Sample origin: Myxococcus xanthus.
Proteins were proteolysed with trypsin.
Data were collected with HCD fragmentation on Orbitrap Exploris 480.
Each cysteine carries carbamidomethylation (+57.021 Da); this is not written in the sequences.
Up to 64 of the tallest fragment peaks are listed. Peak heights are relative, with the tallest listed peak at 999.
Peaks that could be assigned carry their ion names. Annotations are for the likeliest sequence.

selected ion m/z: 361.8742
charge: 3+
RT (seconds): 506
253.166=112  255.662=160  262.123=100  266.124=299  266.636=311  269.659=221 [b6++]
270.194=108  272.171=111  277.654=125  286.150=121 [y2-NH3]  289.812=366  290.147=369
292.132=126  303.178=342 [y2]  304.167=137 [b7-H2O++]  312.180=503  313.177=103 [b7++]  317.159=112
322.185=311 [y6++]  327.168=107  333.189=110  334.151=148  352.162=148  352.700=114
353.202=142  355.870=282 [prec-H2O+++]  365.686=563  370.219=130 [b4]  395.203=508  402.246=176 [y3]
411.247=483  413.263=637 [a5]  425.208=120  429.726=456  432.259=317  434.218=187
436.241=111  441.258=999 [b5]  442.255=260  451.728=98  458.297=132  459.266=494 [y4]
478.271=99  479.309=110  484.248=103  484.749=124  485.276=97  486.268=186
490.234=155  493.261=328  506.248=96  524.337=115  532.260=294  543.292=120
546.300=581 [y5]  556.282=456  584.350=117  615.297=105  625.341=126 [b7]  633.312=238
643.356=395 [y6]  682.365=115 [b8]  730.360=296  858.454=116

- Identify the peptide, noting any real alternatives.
    GRVGAPSGVQR (90%)